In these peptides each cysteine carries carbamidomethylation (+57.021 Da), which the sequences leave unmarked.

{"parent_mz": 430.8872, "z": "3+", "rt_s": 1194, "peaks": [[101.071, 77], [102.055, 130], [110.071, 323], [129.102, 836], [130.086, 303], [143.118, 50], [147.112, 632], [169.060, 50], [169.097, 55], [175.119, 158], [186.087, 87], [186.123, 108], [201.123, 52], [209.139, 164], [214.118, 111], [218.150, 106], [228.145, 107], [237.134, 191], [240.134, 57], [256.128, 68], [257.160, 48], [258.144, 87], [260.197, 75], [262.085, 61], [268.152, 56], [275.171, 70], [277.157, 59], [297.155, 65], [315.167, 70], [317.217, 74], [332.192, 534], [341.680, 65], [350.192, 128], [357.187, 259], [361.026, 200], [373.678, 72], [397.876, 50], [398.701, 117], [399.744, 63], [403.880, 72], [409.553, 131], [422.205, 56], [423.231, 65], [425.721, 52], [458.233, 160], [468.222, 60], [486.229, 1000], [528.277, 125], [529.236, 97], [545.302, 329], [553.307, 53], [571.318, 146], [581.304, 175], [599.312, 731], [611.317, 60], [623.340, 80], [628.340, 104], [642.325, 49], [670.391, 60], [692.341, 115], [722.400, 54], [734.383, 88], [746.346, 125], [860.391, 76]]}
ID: RAEELM(ox)NVGQK, probability 99%
Molecular formula: C52H91N17O19S | Calculated monoisotopic mass: 1289.6398 Da | Error: -0.0 ppm | Share of listed intensity explained: 69% | Bonds covered: 9 of 10 | Order not fixed by the main ion series: R1-A2
Assignments: [(101.071, "immonium Q"), (102.055, "immonium E"), (129.102, "y1-H2O"), (130.086, "y1-NH3"), (147.112, "y1"), (186.087, "internal-GQ"), (186.123, "internal-NV-CO"), (214.118, "internal-NV"), (228.145, "b2"), (257.160, "y2-H2O"), (258.144, "y2-NH3"), (262.085, "internal-M(ox)N"), (275.171, "y2"), (315.167, "y3-NH3"), (332.192, "y3"), (357.187, "b3"), (373.678, "b6^2"), (409.553, "precursor-CH4SO^3"), (458.233, "a4"), (468.222, "b4-H2O"), (486.229, "b4"), (528.277, "y5-NH3"), (545.302, "y5"), (571.318, "a5"), (581.304, "b5-H2O"), (599.312, "b5"), (628.340, "y6-CH4SO"), (692.341, "y6"), (746.346, "b6"), (860.391, "b7")]

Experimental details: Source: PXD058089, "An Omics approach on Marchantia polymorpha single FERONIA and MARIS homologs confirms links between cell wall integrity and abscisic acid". The sample is from Marchantia polymorpha. Sample conditions: run type: fraction series; material: thallus with rhizoids; pooled conditions: Tak-1, Tak-2, Mpfer-1, Mpmri-1; extract: strong cation exchange fractionation; fraction: SCX fraction 8. The enzyme used for digestion was trypsin. These are HCD spectra acquired on Q Exactive Plus.